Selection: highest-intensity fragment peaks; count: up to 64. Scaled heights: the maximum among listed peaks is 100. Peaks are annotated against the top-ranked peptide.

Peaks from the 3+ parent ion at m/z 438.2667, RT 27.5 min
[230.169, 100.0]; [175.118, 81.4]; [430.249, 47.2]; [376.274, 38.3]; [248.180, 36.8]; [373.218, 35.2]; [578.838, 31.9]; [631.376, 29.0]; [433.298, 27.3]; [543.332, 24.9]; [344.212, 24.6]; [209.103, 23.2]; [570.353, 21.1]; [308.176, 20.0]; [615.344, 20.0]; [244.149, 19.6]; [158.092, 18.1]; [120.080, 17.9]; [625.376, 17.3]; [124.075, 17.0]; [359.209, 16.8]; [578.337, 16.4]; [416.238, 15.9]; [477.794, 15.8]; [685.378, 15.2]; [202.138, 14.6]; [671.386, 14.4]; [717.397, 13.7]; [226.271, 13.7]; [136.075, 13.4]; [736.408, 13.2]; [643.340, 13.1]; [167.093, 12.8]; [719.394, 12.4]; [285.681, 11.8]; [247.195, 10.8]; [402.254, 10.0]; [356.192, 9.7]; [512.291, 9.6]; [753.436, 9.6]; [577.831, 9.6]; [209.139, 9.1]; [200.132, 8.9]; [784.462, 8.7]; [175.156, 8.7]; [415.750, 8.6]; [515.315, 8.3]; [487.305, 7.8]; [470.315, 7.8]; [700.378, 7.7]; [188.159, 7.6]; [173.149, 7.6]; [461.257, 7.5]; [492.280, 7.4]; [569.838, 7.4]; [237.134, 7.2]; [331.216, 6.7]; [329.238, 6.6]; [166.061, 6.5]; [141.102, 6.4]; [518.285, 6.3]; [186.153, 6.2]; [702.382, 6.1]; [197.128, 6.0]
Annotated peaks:
158.092 → y1-NH3
175.118 → y1
230.169 → tag ion
331.216 → a1
356.192 → y3-NH3
359.209 → b1
373.218 → y3
402.254 → a2
430.249 → b2
477.794 → y8^2
512.291 → y4-NH3
543.332 → b3
569.838 → b8^2
625.376 → y5-NH3
671.386 → b4
753.436 → y6-NH3
784.462 → b5
Best candidate: (tmt)-EALQLRPTR
Certainty: 0.99
Modified residues: a TMT 6/10/11-plex tag on the N-terminus; Theoretical neutral mass: 1311.7826 Da; Bonds covered: 7 of 8; Protein match: tRNA 2'-phosphotransferase 1 (TRPT1, Q86TN4); Taxon: Homo sapiens; Neutral mass: 1311.778 Da

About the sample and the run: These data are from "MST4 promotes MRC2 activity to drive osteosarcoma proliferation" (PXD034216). Derived from Homo sapiens. Digestion protease: trypsin. Recorded with HCD fragmentation (instrument: Orbitrap Fusion).